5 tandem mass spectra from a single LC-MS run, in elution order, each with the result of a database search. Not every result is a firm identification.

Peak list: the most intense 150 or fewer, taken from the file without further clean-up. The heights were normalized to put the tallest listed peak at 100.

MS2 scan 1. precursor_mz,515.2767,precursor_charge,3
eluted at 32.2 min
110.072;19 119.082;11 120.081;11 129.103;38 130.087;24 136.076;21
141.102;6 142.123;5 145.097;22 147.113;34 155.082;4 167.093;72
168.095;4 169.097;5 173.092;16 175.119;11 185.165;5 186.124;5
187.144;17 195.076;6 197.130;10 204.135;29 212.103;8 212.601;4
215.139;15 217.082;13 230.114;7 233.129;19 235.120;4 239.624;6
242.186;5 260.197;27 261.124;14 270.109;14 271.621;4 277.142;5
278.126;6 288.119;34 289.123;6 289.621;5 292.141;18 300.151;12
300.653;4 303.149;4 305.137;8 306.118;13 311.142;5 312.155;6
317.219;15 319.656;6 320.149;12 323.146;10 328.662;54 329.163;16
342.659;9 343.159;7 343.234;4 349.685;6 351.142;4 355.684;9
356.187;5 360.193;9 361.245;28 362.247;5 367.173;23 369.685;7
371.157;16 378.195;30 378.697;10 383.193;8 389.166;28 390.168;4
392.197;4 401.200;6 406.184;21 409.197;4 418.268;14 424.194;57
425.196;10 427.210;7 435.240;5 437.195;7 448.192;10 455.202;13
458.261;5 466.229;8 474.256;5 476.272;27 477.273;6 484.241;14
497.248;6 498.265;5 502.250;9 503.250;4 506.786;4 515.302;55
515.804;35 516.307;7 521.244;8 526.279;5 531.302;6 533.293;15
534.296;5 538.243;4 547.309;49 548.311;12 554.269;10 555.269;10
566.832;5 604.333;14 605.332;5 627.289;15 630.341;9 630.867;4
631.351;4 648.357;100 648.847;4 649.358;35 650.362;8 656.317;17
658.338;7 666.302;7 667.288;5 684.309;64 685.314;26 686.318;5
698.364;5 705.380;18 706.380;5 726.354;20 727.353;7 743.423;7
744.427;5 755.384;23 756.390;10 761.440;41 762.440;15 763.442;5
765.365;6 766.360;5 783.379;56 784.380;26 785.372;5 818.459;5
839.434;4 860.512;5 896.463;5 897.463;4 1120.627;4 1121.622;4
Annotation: 110.07: immonium H, 129.10: y1-H2O, 130.09: y1-NH3, 136.08: immonium Y, 145.10: internal TA-CO, 147.11: y1, 155.08: internal TA-H2O, 173.09: internal TA, 187.14: internal LT-CO, 197.13: internal LT-H2O, 212.10: b2-H2O, 212.60: b3²⁺, 215.14: internal LT, 217.08: internal DT, 230.11: b2, 242.19: y2-H2O, 260.20: y2, 261.12: b4²⁺, 270.11: internal TAD-H2O, 288.12: internal TAD, 289.12: internal TAD isotope, 292.14: internal H[Carbamidomethyl]P, 323.15: internal QH[Carbamidomethyl], 342.66: b5²⁺, 343.16: b5²⁺ isotope, 343.23: y3-H2O, 360.19: internal PYV, 361.25: y3, 362.25: y3 isotope, 389.17: internal TADT, 390.17: internal TADT isotope, 392.20: b6²⁺, 401.20: internal LTAD, 406.18: b3-H2O, 424.19: b3, 425.20: b3 isotope, 455.20: internal H[Carbamidomethyl]PY, 458.26: y4-H2O, 476.27: y4, 477.27: internal YVLT, 521.24: b4, 547.31: y5, 548.31: y5 isotope, 554.27: internal H[Carbamidomethyl]PYV, 630.34: y6-H2O, 648.36: y6, 648.85: y11-H2O²⁺, 649.36: y6 isotope, 650.36: y6 2nd isotope, 656.32: a5, 666.30: b5-H2O, 667.29: b5-NH3, 684.31: b5, 685.31: b5 isotope, 686.32: b5 2nd isotope, 743.42: y7-H2O, 744.43: y7-H2O isotope, 755.38: a6, 756.39: a6 isotope, 761.44: y7, 762.44: y7 isotope, 763.44: y7 2nd isotope, 765.37: b6-H2O, 783.38: b6, 784.38: b6 isotope, 860.51: y8, 896.46: b7, 897.46: b7 isotope, 1120.63: y10, 1121.62: y10 isotope
Peptide candidates:
1. TQH[Carbamidomethyl]PYVLTADTLK, 0.65
2. [Carbamidomethyl]-TQHPYVLTADTLK, 0.10
3. other, 0.25
The doubt is over which residue is modified.

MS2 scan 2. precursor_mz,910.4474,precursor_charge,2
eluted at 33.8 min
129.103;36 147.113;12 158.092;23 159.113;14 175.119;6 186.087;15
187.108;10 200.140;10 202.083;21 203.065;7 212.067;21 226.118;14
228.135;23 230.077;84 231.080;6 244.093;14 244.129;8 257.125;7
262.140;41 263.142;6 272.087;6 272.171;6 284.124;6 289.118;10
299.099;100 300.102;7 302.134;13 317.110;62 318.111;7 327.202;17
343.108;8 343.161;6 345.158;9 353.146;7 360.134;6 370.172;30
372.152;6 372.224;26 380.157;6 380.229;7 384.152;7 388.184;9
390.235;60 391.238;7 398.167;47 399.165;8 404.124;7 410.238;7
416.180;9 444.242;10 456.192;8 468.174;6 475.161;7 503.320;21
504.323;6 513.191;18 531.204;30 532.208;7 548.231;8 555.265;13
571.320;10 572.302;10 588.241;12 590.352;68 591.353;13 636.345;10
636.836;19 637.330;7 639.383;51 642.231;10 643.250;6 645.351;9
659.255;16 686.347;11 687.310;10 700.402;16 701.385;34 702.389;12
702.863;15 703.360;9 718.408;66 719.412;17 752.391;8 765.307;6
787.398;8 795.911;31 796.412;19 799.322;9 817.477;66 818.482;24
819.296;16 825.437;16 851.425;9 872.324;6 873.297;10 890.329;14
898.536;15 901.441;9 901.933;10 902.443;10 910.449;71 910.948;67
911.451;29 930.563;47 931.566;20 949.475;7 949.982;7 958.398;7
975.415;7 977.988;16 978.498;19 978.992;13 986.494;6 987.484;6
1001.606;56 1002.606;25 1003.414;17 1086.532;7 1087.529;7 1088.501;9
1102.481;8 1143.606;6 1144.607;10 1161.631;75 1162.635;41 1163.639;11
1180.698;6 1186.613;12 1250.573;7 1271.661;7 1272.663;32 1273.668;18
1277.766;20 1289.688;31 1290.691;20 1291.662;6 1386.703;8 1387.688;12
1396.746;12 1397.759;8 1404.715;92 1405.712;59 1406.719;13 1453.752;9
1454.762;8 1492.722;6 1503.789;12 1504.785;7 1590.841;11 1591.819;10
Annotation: 129.10: y1-H2O, 147.11: y1, 159.11: internal SV-CO, 187.11: internal SV, 200.14: internal VQ-CO, 202.08: a2, 203.07: internal DS, 212.07: b2-H2O, 228.14: internal VQ, 230.08: b2, 231.08: b2 isotope, 244.09: internal DQ, 244.13: y2-H2O, 262.14: y2, 263.14: y2 isotope, 284.12: internal DSV-H2O, 289.12: a3, 299.10: b3-H2O, 300.10: b3-H2O isotope, 302.13: internal DSV, 317.11: b3, 318.11: b3 isotope, 343.16: internal VDQ, 345.16: internal C[Carbamidomethyl]AL, 360.13: internal QC[Carbamidomethyl]A, 372.22: y3-H2O, 388.18: a4, 390.24: y3, 391.24: y3 isotope, 398.17: b4-H2O, 404.12: internal DQC[Carbamidomethyl], 416.18: b4, 475.16: internal DQC[Carbamidomethyl]A, 503.32: y4, 504.32: y4 isotope, 513.19: b5-H2O, 531.20: b5, 532.21: b5 isotope, 590.35: y5, 591.35: y5 isotope, 636.35: y11-H2O²⁺, 636.84: y11-NH3²⁺, 642.23: b6-NH3, 645.35: y11²⁺, 700.40: y6-H2O, 701.39: y6-NH3, 702.39: y6-NH3 isotope, 702.86: y12²⁺, 703.36: y12²⁺ isotope, 718.41: y6, 719.41: y6 isotope, 752.39: y13²⁺, 787.40: y14-NH3²⁺, 795.91: y14²⁺, 796.41: y14²⁺ isotope, 817.48: y7, 818.48: y7 isotope, 819.30: b7, 872.32: b8-H2O, 873.30: b8-NH3, 890.33: b8, 901.44: p-H2O²⁺, 910.45: p²⁺, 910.95: p²⁺ isotope, 911.45: p²⁺ 2nd isotope, 930.56: y8, 931.57: y8 isotope, 975.42: a9, 1001.61: y9, 1002.61: y9 isotope, 1003.41: b9, 1102.48: b10, 1144.61: y10-NH3, 1161.63: y10, 1162.64: y10 isotope, 1163.64: y10 2nd isotope, 1272.66: y11-NH3, 1273.67: y11-NH3 isotope, 1289.69: y11, 1290.69: y11 isotope, 1386.70: y12-H2O, 1387.69: y12-NH3, 1404.72: y12, 1405.71: y12 isotope, 1406.72: y12 2nd isotope, 1503.79: y13, 1504.79: y13 isotope
Peptide candidates:
1. [Carbamidomethyl]-GDSVDQC[Carbamidomethyl]ALVQSIKDK, 0.60
2. GD[Carbamidomethyl]SVDQC[Carbamidomethyl]ALVQSIKDK, 0.05
3. other, 0.35
The doubt is over which residue is modified.

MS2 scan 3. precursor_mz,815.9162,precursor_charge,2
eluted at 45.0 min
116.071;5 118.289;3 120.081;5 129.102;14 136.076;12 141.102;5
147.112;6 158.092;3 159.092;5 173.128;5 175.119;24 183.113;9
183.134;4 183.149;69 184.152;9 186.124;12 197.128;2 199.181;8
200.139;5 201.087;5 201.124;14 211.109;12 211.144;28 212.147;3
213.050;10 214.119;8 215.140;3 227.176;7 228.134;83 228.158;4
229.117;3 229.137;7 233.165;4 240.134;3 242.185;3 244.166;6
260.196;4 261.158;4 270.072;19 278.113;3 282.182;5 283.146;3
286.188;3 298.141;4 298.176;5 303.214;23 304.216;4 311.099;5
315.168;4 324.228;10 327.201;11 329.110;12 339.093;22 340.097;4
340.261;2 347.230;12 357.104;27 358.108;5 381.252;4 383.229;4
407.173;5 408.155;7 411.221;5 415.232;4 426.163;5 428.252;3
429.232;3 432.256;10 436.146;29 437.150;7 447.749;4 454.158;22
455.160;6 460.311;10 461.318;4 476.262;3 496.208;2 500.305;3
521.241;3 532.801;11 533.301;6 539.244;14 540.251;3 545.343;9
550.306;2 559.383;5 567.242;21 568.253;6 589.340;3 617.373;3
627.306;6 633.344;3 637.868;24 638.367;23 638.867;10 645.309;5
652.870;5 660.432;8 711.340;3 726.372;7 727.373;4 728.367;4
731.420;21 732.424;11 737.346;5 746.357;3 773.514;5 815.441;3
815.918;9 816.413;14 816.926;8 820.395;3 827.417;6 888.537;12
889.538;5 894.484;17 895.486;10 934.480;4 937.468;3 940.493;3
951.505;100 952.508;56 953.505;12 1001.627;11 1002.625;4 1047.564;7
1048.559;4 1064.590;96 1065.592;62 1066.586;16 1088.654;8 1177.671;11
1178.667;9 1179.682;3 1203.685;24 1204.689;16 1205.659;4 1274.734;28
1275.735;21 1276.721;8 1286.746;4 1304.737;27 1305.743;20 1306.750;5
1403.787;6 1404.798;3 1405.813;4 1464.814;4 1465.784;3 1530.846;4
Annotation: 136.08: immonium Y, 158.09: y1-NH3, 159.09: immonium W, 175.12: y1, 183.15: internal PI-CO, 184.15: internal PI-CO isotope, 199.18: internal IL-CO, 211.14: internal PI, 212.15: internal PI isotope, 213.05: b2, 227.18: internal IL, 270.07: b3, 286.19: y2-NH3, 298.18: internal SPI, 303.21: y2, 304.22: y2 isotope, 324.23: internal PIL, 329.11: a4, 339.09: b4-H2O, 340.10: b4-H2O isotope, 357.10: b4, 358.11: b4 isotope, 381.25: internal PILG, 407.17: internal GYW, 415.23: y3-NH3, 426.16: a5, 432.26: y3, 436.15: b5-H2O, 437.15: b5-H2O isotope, 454.16: b5, 455.16: b5 isotope, 532.80: y8²⁺, 533.30: y8²⁺ isotope, 539.24: a6, 540.25: a6 isotope, 545.34: y4, 567.24: b6, 589.34: y9²⁺, 637.87: y10²⁺, 638.37: y10²⁺ isotope, 638.87: y10²⁺ 2nd isotope, 731.42: y5, 732.42: y5 isotope, 737.35: b8, 815.92: p²⁺, 816.41: p²⁺ isotope, 894.48: y6, 895.49: y6 isotope, 934.48: y7-NH3, 951.51: y7, 952.51: y7 isotope, 953.51: y7 2nd isotope, 1047.56: y8-NH3, 1048.56: y8-NH3 isotope, 1064.59: y8, 1065.59: y8 isotope, 1066.59: y8 2nd isotope, 1177.67: y9, 1178.67: y9 isotope, 1274.73: y10, 1275.74: y10 isotope
Peptide candidates:
1. DN[Ammonia-loss]GSPILGYWLEKR, 0.70
2. other, 0.30

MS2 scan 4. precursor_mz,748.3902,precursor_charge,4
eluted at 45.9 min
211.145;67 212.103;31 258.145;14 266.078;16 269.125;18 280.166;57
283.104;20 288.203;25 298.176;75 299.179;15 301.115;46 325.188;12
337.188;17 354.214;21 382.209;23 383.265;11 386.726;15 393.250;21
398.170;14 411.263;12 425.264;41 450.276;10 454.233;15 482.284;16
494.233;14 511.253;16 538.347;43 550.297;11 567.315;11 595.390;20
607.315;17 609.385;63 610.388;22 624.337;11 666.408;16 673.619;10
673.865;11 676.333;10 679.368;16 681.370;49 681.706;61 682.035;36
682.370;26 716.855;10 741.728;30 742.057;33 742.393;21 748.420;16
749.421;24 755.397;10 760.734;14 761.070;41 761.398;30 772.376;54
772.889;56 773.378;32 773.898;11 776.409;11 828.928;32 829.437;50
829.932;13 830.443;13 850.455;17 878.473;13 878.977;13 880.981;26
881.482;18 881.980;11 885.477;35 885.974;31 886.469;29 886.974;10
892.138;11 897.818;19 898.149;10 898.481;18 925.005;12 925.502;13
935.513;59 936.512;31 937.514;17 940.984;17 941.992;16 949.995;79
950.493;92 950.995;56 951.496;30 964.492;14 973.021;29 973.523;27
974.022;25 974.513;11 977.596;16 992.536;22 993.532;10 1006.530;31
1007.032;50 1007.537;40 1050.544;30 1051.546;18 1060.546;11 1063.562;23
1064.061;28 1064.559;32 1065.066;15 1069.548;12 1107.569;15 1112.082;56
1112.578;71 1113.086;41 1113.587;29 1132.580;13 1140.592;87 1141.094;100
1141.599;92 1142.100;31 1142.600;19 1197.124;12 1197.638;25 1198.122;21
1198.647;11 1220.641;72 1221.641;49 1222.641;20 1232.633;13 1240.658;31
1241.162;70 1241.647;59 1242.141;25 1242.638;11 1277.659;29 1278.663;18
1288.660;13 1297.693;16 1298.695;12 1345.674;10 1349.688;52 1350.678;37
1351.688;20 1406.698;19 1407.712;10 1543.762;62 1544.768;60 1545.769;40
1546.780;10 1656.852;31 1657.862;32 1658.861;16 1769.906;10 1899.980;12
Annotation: 211.15: internal PL, 212.10: internal PN, 258.15: internal SLG, 269.13: internal GPN, 280.17: internal PLS-H2O, 283.10: b3-H2O, 288.20: y2, 298.18: internal PLS, 299.18: internal PLS isotope, 301.12: b3, 325.19: internal PNI, 382.21: internal LGPN, 386.73: y6²⁺, 398.17: b4, 411.26: internal PLSL, 425.26: y3, 454.23: internal PNIE, 494.23: b5-NH3, 511.25: b5, 538.35: y4, 550.30: internal EIIH[Carbamidomethyl], 567.32: internal PNIEI, 609.39: y5, 610.39: y5 isotope, 741.73: y18³⁺, 742.06: y18³⁺ isotope, 742.39: y18³⁺ 2nd isotope, 760.73: y19³⁺, 772.38: y12²⁺, 828.93: y13²⁺, 829.44: y13²⁺ isotope, 829.93: y13²⁺ 2nd isotope, 885.48: y14²⁺, 885.97: y14²⁺ isotope, 886.47: y14²⁺ 2nd isotope, 886.97: y14²⁺ 3rd isotope, 935.51: y7, 936.51: y7 isotope, 937.51: y7 2nd isotope, 940.98: y15-H2O²⁺, 950.00: y15²⁺, 950.49: y15²⁺ isotope, 951.00: y15²⁺ 2nd isotope, 951.50: y15²⁺ 3rd isotope, 1006.53: y16²⁺, 1007.03: y16²⁺ isotope, 1007.54: y16²⁺ 2nd isotope, 1050.54: y8, 1051.55: y8 isotope, 1063.56: y17²⁺, 1064.06: y17²⁺ isotope, 1064.56: y17²⁺ 2nd isotope, 1065.07: y17²⁺ 3rd isotope, 1112.08: y18²⁺, 1112.58: y18²⁺ isotope, 1113.09: y18²⁺ 2nd isotope, 1113.59: y18²⁺ 3rd isotope, 1140.59: y19²⁺, 1141.09: y19²⁺ isotope, 1141.60: y19²⁺ 2nd isotope, 1142.10: y19²⁺ 3rd isotope, 1197.12: y20²⁺, 1220.64: y10, 1221.64: y10 isotope, 1222.64: y10 2nd isotope, 1240.66: y21²⁺, 1241.16: y21²⁺ isotope, 1288.66: y22-NH3²⁺, 1349.69: y11, 1543.76: y12, 1544.77: y12 isotope, 1545.77: y12 2nd isotope, 1546.78: y12 3rd isotope, 1656.85: y13, 1657.86: y13 isotope, 1658.86: y13 2nd isotope
Peptide candidates:
1. DGQPLSLGPNIEIIH[Carbamidomethyl]EGLDYYALHIR, 0.70
2. other, 0.30

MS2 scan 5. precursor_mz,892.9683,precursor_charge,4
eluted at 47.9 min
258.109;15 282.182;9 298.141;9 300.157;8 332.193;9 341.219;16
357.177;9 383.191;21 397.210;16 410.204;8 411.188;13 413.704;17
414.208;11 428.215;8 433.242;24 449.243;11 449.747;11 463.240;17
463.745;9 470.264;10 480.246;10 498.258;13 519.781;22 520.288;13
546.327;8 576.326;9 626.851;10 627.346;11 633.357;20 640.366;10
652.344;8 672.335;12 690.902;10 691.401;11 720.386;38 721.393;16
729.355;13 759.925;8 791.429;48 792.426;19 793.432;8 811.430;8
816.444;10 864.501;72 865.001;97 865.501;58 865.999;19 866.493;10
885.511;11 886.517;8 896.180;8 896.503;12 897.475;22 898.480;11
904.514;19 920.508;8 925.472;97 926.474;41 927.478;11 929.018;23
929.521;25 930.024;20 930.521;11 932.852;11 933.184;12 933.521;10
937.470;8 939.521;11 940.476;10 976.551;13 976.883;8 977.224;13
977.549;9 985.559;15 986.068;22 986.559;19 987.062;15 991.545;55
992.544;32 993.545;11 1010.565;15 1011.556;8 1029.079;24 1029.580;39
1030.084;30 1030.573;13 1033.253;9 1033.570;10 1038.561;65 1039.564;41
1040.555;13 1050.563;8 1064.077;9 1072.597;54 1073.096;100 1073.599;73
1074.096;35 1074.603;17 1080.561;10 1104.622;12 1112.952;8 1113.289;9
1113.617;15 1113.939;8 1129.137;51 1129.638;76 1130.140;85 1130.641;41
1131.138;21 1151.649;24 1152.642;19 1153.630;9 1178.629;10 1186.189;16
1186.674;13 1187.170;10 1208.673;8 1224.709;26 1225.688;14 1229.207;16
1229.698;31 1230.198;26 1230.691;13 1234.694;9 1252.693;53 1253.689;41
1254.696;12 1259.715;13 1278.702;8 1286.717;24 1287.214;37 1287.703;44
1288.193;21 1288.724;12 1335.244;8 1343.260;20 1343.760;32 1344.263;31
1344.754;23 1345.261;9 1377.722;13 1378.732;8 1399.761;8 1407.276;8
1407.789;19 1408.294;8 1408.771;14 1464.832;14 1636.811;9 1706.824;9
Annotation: 282.18: internal PLA, 300.16: internal LAD, 332.19: y3, 383.19: internal EGPV, 397.21: internal PLAD, 413.70: b7²⁺, 414.21: b7²⁺ isotope, 433.24: y4, 463.24: b8²⁺, 463.75: b8²⁺ isotope, 498.26: internal PLADT, 519.78: b9²⁺, 546.33: y5, 576.33: b10²⁺, 626.85: b11²⁺, 633.36: y6, 652.34: y13-NH3²⁺, 672.34: b5, 720.39: y7, 721.39: y7 isotope, 729.36: b6, 791.43: y8, 792.43: y8 isotope, 793.43: y8 2nd isotope, 816.44: b15-NH3²⁺, 897.48: a8, 898.48: a8 isotope, 904.51: y9, 925.47: b8, 926.47: b8 isotope, 927.48: b8 2nd isotope, 991.55: y10, 992.54: y10 isotope, 993.55: y10 2nd isotope, 1010.57: a9, 1038.56: b9, 1039.56: b9 isotope, 1104.62: y11, 1151.65: b10, 1152.64: b10 isotope, 1234.69: b11-H2O, 1252.69: b11, 1253.69: b11 isotope, 1254.70: b11 2nd isotope, 1377.72: y14, 1378.73: y14 isotope
Peptide candidates:
1. [Carbamidomethyl]-SLREEGPVILTPLADTIAEEGDTISLASSITNAK, 0.55
2. other, 0.45

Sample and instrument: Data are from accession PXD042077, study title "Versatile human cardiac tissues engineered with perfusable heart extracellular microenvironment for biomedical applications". Origin (species): Sus scrofa domesticus. Porcine hearts decellularized and processed to ECM hydrogel; bottom-up proteomics digestion; LC-MS/MS on Q Exactive HF. Conditions of this sample: material: decellularized heart extracellular matrix hydrogel. Protease for the digest: trypsin. Recorded with HCD fragmentation (instrument: Q Exactive HF).